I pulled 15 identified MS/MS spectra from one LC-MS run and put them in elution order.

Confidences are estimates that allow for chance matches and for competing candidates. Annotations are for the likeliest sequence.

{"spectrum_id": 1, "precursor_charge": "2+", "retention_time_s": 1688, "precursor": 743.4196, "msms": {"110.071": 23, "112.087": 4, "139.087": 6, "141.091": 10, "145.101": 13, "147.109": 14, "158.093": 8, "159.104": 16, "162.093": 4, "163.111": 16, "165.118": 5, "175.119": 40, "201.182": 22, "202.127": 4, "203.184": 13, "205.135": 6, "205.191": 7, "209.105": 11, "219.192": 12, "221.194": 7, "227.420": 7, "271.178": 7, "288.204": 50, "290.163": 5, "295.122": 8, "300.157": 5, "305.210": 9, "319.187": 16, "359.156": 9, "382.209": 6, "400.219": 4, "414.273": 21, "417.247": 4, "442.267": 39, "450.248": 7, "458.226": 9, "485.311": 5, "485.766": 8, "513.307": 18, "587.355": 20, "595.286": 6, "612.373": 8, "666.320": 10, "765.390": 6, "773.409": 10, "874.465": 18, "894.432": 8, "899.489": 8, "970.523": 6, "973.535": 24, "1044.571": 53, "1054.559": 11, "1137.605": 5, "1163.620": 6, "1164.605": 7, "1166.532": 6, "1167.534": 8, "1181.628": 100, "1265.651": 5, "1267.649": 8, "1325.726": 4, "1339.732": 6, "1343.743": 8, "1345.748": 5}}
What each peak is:
y1 +R: 175.119
y2 +L: 288.204
y3 +E: 417.247
y5 +AV: 587.355
y7 +GE: 773.409
y8 +T: 874.465
y9 +V: 973.535
y10 +A: 1044.571
b1 +[+304.2054]-H: 442.267
b2 +A: 513.307
b3 +V: 612.373
b6 +TGE: 899.489
b6++: 450.248
b7 +A: 970.523
b7++: 485.766
y1-NH3: 158.093
y2-NH3: 271.178
y3-NH3: 400.219
a1: 414.273
a2: 485.311
internal EAV: 300.157
internal TGEA: 359.156
Imm-H: 110.071
Imm-R-NH3: 112.087
tag ion: 305.210
Best candidate: [+304.2054]-HAVTGEAVELR
Match confidence: 99%
Mods: an iTRAQ 8-plex tag on the N-terminus
Bond coverage: 9 of 10
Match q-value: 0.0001
Order not fixed by the main ion series: G5-E6

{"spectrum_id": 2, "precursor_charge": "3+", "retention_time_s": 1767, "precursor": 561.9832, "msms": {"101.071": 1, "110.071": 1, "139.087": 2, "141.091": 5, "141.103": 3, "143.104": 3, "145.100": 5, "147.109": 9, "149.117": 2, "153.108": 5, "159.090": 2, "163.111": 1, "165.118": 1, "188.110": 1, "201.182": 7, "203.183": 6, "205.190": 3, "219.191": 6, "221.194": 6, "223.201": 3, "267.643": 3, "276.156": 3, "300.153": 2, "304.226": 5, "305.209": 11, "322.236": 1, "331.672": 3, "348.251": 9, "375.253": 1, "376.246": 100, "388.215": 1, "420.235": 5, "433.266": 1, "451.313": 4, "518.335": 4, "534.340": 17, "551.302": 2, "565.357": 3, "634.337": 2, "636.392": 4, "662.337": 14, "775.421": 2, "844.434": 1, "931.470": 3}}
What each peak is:
y1 +K[+304.2054]: 451.313
y2 +N: 565.357
y3 +A: 636.392
b1 +[+304.2054]-D: 420.235
b3 +NQ: 662.337
b4 +L: 775.421
b5-H2O: 844.434
b6-H2O: 931.470
a3: 634.337
Imm-Q: 101.071
tag ion: 305.209
Best candidate: [+304.2054]-DNQLSSVANK[+304.2054]
Match confidence: 90%
Mods: an iTRAQ 8-plex tag on the N-terminus and an iTRAQ 8-plex tag on K10
Bond coverage: 6 of 9
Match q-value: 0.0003
Order not fixed by the main ion series: N2-Q3, S5-V7

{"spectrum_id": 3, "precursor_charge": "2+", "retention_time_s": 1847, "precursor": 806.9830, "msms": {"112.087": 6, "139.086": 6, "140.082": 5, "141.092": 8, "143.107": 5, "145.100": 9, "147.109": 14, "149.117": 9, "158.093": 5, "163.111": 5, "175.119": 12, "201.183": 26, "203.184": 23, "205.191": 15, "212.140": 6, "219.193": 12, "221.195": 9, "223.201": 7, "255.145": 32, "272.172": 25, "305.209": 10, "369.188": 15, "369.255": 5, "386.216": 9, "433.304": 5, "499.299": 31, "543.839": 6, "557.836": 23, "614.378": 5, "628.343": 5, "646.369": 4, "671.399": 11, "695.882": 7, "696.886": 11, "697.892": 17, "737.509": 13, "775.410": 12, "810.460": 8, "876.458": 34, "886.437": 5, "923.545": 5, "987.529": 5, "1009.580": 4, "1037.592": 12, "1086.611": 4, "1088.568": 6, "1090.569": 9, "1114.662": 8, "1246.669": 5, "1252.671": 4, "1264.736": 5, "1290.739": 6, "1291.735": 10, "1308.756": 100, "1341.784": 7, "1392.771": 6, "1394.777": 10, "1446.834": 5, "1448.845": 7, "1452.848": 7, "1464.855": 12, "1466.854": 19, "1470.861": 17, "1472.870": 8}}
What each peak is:
y1 +R: 175.119
y2 +P: 272.172
y3 +N: 386.216
y4 +I: 499.299
y5 +E: 628.343
y6 +F: 775.410
y7 +T: 876.458
b1 +[+304.2054]-K[+304.2054]: 737.509
b4 +TFE: 1114.662
b4++: 557.836
b5++ +I: 614.378
b6 +N: 1341.784
b6++: 671.399
y1-NH3: 158.093
y2-NH3: 255.145
y3-NH3: 369.188
Imm-R-NH3: 112.087
Best candidate: [+304.2054]-K[+304.2054]TFEINPR
Match confidence: 99%
Mods: an iTRAQ 8-plex tag on the N-terminus and an iTRAQ 8-plex tag on K1
Bond coverage: 7 of 7
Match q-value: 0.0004
Order not fixed by the main ion series: none

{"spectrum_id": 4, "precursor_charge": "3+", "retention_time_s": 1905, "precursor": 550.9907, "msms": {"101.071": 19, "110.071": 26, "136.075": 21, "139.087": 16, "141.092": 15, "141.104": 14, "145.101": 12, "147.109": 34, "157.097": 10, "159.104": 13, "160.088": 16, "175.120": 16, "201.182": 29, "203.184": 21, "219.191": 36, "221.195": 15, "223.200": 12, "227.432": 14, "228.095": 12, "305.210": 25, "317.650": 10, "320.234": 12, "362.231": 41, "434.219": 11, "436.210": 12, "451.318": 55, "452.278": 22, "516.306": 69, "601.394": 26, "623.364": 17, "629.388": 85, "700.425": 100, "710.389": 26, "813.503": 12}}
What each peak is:
y1 +K[+304.2054]: 451.318
y3 +GD: 623.364
y4 +S: 710.389
b1 +[+304.2054]-G: 362.231
b3 +PG: 516.306
b4 +L: 629.388
b5 +A: 700.425
b6 +I: 813.503
a4: 601.394
Imm-Q: 101.071
tag ion: 305.210
Best candidate: [+304.2054]-GPGLAIQSGDK[+304.2054]
Match confidence: 99%
Mods: an iTRAQ 8-plex tag on the N-terminus and an iTRAQ 8-plex tag on K11
Bond coverage: 8 of 10
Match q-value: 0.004
Order not fixed by the main ion series: P2-G3, G9-D10

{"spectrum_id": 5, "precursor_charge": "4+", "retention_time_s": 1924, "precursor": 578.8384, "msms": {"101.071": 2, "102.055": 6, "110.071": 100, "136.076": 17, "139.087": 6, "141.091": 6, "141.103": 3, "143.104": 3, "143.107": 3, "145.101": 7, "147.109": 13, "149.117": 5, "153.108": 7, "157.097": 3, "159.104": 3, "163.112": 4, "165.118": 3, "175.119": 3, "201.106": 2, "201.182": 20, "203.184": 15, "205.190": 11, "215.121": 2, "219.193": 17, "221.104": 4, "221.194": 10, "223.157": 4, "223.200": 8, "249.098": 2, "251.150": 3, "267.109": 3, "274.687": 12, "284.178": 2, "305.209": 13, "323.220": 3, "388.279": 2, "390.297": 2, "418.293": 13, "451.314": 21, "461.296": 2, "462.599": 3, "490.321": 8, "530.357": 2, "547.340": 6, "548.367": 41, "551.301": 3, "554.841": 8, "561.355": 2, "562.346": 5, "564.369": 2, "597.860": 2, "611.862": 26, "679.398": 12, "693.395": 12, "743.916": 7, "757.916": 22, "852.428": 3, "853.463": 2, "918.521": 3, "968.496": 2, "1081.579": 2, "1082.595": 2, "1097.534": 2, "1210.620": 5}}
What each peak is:
y1 +K[+304.2054]: 451.314
y2 +P: 548.367
y2++: 274.687
b1 +[+304.2054]-I: 418.293
b2 +E: 547.340
b3++ +K[+304.2054]: 490.321
b4++ +E: 554.841
b5++ +N: 611.862
b6++ +Y: 693.395
b7++ +E: 757.916
b8+++ +H: 551.301
y2-H2O: 530.357
a1: 390.297
internal EH-H2O: 249.098
internal HL: 251.150
internal EH: 267.109
internal EK[+304.2054]: 562.346
Imm-E: 102.055
Imm-H: 110.071
Imm-Y: 136.076
tag ion: 305.209
Best candidate: [+304.2054]-IEK[+304.2054]ENYEHLPK[+304.2054]
Match confidence: 99%
Mods: an iTRAQ 8-plex tag on the N-terminus, an iTRAQ 8-plex tag on K3 and an iTRAQ 8-plex tag on K11
Bond coverage: 10 of 10
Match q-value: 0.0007
Order not fixed by the main ion series: none

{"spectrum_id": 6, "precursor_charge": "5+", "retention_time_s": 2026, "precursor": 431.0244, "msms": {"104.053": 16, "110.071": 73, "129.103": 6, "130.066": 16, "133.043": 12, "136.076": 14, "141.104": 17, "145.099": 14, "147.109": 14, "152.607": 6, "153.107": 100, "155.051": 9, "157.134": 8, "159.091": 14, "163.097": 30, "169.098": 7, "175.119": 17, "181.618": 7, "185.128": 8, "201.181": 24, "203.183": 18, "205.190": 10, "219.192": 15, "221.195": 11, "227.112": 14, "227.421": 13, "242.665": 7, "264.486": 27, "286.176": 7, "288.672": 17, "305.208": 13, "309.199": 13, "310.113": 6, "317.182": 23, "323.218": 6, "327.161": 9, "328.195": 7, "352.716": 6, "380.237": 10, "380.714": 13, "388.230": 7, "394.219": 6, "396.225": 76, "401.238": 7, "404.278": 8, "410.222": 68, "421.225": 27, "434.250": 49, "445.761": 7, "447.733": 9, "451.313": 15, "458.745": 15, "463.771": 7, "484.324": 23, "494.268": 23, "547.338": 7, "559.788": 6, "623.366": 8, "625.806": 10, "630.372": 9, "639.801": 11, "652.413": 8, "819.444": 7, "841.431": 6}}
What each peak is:
y1 +K[+304.2054]: 451.313
y3 +GD: 623.366
y4++ +H: 380.714
b2++ +[+304.2054]-RD: 288.672
b3++ +G: 317.182
b4 +W: 819.444
b4++: 410.222
b5++ +P: 458.745
b6++ +A: 494.268
b7++ +M: 559.788
b8++ +C[+57.0215]: 639.801
internal HGD: 310.113
Imm-M: 104.053
Imm-H: 110.071
Imm-C(cam): 133.043
Imm-W: 159.091
Best candidate: [+304.2054]-RDGWPAMC[+57.0215]IHGDK[+304.2054]
Match confidence: 99%
Mods: an iTRAQ 8-plex tag on the N-terminus, carbamidomethylation on C8 and an iTRAQ 8-plex tag on K13
Bond coverage: 10 of 12
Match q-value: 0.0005
Order not fixed by the main ion series: R1-D2, G11-D12

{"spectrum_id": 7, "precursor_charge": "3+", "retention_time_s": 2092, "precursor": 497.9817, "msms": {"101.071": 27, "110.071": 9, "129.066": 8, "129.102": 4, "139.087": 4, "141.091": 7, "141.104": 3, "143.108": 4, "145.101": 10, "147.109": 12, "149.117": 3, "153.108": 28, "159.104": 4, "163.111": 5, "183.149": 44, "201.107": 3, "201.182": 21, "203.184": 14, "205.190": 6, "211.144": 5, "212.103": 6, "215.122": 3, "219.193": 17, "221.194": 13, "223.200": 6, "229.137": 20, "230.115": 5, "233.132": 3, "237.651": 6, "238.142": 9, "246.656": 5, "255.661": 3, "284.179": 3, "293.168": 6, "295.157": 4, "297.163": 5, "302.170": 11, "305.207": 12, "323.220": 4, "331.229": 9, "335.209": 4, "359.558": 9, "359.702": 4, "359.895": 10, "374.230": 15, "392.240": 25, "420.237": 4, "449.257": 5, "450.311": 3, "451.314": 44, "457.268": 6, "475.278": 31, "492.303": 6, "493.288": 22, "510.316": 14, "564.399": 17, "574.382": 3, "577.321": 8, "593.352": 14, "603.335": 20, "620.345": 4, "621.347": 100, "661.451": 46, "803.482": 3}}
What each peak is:
y1 +K[+304.2054]: 451.314
y2 +L: 564.399
y3 +P: 661.451
y3++: 331.229
b1 +[+304.2054]-S: 392.240
b2 +T: 493.288
b3 +Q: 621.347
b2-H2O: 475.278
b3-H2O: 603.335
a3: 593.352
precursor-NH3+++: 492.303
internal PL-CO: 183.149
internal PL: 211.144
Imm-Q: 101.071
Best candidate: [+304.2054]-STQPLPLK[+304.2054]
Match confidence: 99%
Mods: an iTRAQ 8-plex tag on the N-terminus and an iTRAQ 8-plex tag on K8
Bond coverage: 6 of 7
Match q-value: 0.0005
Order not fixed by the main ion series: P4-L5

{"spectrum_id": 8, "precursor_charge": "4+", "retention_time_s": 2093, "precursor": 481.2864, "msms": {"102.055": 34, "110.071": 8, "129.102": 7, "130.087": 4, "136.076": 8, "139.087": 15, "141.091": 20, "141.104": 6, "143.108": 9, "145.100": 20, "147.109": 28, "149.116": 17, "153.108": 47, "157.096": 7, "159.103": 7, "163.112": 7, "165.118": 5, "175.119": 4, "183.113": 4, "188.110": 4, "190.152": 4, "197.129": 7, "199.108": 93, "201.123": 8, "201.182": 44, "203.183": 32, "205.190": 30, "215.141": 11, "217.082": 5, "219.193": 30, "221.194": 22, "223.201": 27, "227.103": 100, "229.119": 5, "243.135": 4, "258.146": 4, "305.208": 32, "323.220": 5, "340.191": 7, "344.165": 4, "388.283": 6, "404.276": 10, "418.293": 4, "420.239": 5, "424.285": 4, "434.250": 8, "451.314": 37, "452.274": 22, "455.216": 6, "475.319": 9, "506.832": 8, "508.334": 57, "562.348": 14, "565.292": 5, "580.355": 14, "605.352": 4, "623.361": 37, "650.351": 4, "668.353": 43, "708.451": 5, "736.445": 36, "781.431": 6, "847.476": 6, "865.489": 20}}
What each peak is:
y1 +K[+304.2054]: 451.314
y2 +E: 580.355
y3++ +K[+304.2054]: 506.832
b1 +[+304.2054]-F: 452.274
b3 +TD: 668.353
b4 +L: 781.431
y2-H2O: 562.348
b3-H2O: 650.351
a1: 424.285
Imm-E: 102.055
tag ion: 305.208
Best candidate: [+304.2054]-FTDLEK[+304.2054]EK[+304.2054]
Match confidence: 90%
Mods: an iTRAQ 8-plex tag on the N-terminus, an iTRAQ 8-plex tag on K6 and an iTRAQ 8-plex tag on K8
Bond coverage: 6 of 7
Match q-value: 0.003
Order not fixed by the main ion series: T2-D3

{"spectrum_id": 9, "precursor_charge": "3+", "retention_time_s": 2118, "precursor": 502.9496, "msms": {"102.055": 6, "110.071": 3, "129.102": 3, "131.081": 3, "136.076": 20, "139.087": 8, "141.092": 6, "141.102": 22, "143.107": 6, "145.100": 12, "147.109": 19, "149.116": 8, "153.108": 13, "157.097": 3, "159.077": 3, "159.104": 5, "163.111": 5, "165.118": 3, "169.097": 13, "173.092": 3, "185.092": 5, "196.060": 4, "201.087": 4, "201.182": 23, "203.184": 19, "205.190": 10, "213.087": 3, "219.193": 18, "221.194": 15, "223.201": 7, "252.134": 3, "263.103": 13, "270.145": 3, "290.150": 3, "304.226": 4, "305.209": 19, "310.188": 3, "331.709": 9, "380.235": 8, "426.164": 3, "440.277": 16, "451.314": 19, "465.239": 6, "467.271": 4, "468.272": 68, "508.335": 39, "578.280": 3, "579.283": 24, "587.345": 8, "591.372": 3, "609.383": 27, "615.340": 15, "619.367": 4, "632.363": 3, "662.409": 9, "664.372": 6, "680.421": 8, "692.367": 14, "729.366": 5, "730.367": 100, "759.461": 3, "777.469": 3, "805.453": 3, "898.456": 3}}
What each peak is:
y1 +K[+304.2054]: 451.314
y2 +G: 508.335
y3 +T: 609.383
y4 +A: 680.421
y5 +P: 777.469
b1 +[+304.2054]-Y: 468.272
b2 +F: 615.340
b3 +D: 730.367
b5 +PA: 898.456
y3-H2O: 591.372
y4-H2O: 662.409
y4-H2O++: 331.709
y5-H2O: 759.461
y5-H2O++: 380.235
a1: 440.277
a2: 587.345
internal PA-CO: 141.102
internal PA: 169.097
internal AT: 173.092
internal DP-CO: 185.092
internal DP: 213.087
internal PAT-H2O: 252.134
internal FD: 263.103
internal PAT: 270.145
Imm-Y: 136.076
tag ion: 305.209
Best candidate: [+304.2054]-YFDPATGK[+304.2054]
Match confidence: 99%
Mods: an iTRAQ 8-plex tag on the N-terminus and an iTRAQ 8-plex tag on K8
Bond coverage: 7 of 7
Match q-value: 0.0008
Order not fixed by the main ion series: none

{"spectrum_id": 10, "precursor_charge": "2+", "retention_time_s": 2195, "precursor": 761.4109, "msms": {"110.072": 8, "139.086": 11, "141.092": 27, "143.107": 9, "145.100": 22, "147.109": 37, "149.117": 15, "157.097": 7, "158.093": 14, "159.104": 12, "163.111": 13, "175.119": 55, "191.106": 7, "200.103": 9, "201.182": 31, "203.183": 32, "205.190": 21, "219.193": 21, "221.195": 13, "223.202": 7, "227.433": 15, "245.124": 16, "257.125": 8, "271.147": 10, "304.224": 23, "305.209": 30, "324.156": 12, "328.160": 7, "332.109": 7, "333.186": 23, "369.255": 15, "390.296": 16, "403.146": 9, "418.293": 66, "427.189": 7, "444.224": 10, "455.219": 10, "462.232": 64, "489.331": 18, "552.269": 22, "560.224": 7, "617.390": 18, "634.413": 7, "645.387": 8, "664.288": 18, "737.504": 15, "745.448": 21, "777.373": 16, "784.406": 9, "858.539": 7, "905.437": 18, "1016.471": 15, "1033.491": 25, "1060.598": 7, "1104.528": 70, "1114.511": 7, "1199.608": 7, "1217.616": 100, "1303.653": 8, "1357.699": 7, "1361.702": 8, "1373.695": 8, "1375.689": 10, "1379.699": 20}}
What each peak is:
y1 +R: 175.119
y3 +AS: 333.186
y4 +E: 462.232
y6 +SD: 664.288
y7 +I: 777.373
y8 +Q: 905.437
y9 +Q: 1033.491
y10 +A: 1104.528
b1 +[+304.2054]-L: 418.293
b2 +A: 489.331
b3 +Q: 617.390
b4 +Q: 745.448
b5 +I: 858.539
b7 +SD: 1060.598
y1-NH3: 158.093
y2-NH3: 245.124
y4-H2O: 444.224
y5-NH3: 560.224
y9-NH3: 1016.471
a1: 390.296
internal AQ: 200.103
internal QQ: 257.125
internal AQQ: 328.160
internal SDE: 332.109
internal SDEA: 403.146
Best candidate: [+304.2054]-LAQQISDEASR
Match confidence: 99%
Mods: an iTRAQ 8-plex tag on the N-terminus
Bond coverage: 8 of 10
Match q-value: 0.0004
Order not fixed by the main ion series: S6-D7, A9-S10

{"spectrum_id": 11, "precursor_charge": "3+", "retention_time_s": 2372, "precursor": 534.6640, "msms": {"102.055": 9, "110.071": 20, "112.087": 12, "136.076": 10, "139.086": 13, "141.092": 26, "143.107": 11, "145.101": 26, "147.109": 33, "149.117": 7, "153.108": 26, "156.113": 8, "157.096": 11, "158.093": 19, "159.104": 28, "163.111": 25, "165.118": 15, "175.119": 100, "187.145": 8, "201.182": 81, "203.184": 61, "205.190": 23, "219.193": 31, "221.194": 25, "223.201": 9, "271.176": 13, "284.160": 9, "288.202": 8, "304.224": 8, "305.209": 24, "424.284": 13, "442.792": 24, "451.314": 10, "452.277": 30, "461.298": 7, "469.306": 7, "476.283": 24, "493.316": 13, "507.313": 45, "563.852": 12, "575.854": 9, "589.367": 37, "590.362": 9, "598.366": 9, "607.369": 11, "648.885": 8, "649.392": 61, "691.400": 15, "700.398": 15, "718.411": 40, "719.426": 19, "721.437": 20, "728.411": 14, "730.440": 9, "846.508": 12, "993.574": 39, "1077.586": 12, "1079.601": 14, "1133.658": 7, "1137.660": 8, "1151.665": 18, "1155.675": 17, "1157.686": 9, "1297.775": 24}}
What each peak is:
y1 +R: 175.119
y2 +L: 288.202
y4 +ST: 476.283
y5 +L: 589.367
y6 +E: 718.411
y7++ +K[+304.2054]: 575.854
b1 +[+304.2054]-F: 452.277
b2++ +K[+304.2054]: 442.792
b3++ +E: 507.313
b4++ +L: 563.852
b5++ +S: 607.369
y1-NH3: 158.093
y2-NH3: 271.176
y6-H2O: 700.398
y7-NH3: 1133.658
b5-H2O++: 598.366
b6-NH3: 1297.775
b6-H2O++: 648.885
b6-NH3++: 649.392
a1: 424.284
Imm-E: 102.055
Imm-R-NH3: 112.087
tag ion: 305.209
Best candidate: [+304.2054]-FK[+304.2054]ELSTLR
Match confidence: 99%
Mods: an iTRAQ 8-plex tag on the N-terminus and an iTRAQ 8-plex tag on K2
Bond coverage: 7 of 7
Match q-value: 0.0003
Order not fixed by the main ion series: none

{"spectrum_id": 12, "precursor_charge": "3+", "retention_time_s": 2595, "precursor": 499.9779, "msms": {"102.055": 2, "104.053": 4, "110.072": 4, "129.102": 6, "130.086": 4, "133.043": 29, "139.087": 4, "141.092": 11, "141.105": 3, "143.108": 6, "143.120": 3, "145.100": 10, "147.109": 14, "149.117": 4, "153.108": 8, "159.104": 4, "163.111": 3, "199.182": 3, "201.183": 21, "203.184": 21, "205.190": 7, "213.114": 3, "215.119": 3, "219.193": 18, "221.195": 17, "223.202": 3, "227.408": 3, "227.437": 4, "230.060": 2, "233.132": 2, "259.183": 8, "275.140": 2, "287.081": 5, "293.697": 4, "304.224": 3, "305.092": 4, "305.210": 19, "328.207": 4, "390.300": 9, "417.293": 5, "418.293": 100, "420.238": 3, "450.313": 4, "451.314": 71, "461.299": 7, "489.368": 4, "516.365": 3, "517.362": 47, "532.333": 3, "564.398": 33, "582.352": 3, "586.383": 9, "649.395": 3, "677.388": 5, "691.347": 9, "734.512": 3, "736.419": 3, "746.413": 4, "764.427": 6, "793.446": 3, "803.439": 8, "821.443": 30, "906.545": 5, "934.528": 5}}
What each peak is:
y1 +K[+304.2054]: 451.314
y2 +L: 564.398
b1 +[+304.2054]-L: 418.293
b2 +V: 517.362
b3 +C[+57.0215]: 677.388
b4 +S: 764.427
b5 +G: 821.443
b6 +L: 934.528
b4-H2O: 746.413
b5-H2O: 803.439
a1: 390.300
a2: 489.368
a3: 649.395
a5: 793.446
Imm-C(cam): 133.043
tag ion: 305.210
Best candidate: [+304.2054]-LVC[+57.0215]SGLLK[+304.2054]
Match confidence: 99%
Mods: an iTRAQ 8-plex tag on the N-terminus, carbamidomethylation on C3 and an iTRAQ 8-plex tag on K8
Bond coverage: 7 of 7
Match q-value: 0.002
Order not fixed by the main ion series: none

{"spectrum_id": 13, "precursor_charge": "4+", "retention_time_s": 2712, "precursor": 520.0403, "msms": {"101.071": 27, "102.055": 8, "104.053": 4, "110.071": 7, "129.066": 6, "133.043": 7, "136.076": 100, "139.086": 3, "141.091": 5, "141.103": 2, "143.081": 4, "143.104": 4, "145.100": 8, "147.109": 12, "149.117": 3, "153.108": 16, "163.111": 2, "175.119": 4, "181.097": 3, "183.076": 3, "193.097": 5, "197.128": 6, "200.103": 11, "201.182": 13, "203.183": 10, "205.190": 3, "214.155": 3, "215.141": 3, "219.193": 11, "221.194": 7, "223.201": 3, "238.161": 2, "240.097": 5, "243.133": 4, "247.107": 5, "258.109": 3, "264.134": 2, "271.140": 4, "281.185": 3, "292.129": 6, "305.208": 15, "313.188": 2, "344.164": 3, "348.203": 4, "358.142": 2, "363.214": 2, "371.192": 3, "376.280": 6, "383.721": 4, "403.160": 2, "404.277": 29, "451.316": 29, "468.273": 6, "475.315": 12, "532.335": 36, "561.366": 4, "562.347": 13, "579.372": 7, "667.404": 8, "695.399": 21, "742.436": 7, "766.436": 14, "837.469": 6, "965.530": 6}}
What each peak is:
y1 +K[+304.2054]: 451.316
y2 +Q: 579.372
y3 +Y: 742.436
b1 +[+304.2054]-V: 404.277
b2 +A: 475.315
b3 +G: 532.335
b4 +Y: 695.399
b5 +A: 766.436
b6 +A: 837.469
b7 +Q: 965.530
y2-H2O: 561.366
y2-NH3: 562.347
a1: 376.280
a4: 667.404
internal AG: 129.066
internal AA: 143.081
internal AQ: 200.103
internal EQ-H2O: 240.097
internal LE: 243.133
internal EQ: 258.109
internal QY-CO: 264.134
internal AAQ: 271.140
internal QY: 292.129
internal AQL: 313.188
internal QLE: 371.192
Imm-Q: 101.071
Imm-E: 102.055
Imm-Y: 136.076
tag ion: 305.208
Best candidate: [+304.2054]-VAGYAAQLEQYQK[+304.2054]
Match confidence: 99%
Mods: an iTRAQ 8-plex tag on the N-terminus and an iTRAQ 8-plex tag on K13
Bond coverage: 10 of 12
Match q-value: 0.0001
Order not fixed by the main ion series: L8-Q10

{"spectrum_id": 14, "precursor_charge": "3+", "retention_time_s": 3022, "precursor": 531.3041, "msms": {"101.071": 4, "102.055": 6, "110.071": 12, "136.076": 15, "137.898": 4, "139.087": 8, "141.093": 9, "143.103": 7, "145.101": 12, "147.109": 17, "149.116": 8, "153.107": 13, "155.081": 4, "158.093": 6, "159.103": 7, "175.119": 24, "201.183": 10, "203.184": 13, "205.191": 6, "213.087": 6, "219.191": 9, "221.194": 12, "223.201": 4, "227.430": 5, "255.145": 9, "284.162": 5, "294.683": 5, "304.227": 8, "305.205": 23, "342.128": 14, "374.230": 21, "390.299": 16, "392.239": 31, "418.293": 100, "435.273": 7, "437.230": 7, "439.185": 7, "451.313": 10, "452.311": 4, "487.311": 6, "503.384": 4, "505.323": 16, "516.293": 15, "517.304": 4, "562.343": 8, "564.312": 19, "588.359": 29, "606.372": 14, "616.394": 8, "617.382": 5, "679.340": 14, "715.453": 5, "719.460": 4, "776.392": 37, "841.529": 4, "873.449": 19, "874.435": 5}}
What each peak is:
y1 +R: 175.119
y3 +IF: 435.273
y4 +E: 564.312
y5 +D: 679.340
y6 +P: 776.392
y7 +P: 873.449
y7++: 437.230
b1 +[+304.2054]-S: 392.239
b2 +I: 505.323
b3 +T: 606.372
b4 +L: 719.460
y1-NH3: 158.093
b2-H2O: 487.311
b3-H2O: 588.359
internal PDE: 342.128
internal PPDE: 439.185
Imm-E: 102.055
Best candidate: [+304.2054]-SITLPPDEIFR
Match confidence: 99%
Mods: an iTRAQ 8-plex tag on the N-terminus
Bond coverage: 9 of 10
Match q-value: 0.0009
Order not fixed by the main ion series: I9-F10

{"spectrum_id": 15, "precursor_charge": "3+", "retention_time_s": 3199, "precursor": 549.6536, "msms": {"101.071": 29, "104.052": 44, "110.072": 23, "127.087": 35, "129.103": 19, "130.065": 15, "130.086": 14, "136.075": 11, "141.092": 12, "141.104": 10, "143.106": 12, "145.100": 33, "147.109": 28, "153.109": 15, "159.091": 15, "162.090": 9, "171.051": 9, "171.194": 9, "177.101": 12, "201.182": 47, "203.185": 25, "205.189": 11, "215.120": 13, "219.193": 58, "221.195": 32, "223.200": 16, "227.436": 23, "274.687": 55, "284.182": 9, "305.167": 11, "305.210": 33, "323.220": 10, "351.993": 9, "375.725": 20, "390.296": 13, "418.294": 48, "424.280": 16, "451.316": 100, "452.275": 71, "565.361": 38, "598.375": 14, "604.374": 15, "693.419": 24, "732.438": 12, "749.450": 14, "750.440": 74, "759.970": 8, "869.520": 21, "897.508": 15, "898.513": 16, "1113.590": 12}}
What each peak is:
y1 +K[+304.2054]: 451.316
y2++ +P: 274.687
y4++ +MA: 375.725
b1 +[+304.2054]-F: 452.275
b2 +L: 565.361
b3 +Q: 693.419
b4 +G: 750.440
b5 +F: 897.508
a1: 424.280
Imm-Q: 101.071
Imm-M: 104.052
tag ion: 305.210
b5 isotope: 898.513
Best candidate: [+304.2054]-FLQGFMAPK[+304.2054]
Match confidence: 99%
Mods: an iTRAQ 8-plex tag on the N-terminus and an iTRAQ 8-plex tag on K9
Bond coverage: 7 of 8
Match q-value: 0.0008
Order not fixed by the main ion series: M6-A7

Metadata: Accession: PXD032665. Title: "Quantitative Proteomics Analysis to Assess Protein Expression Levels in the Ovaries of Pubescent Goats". The material is from Capra hircus. The sample: strain: Anhui white goat; material: ovary; itraq mix: prepubertal and pubertal ovaries. Enzyme: trypsin. Run on Q Exactive HF.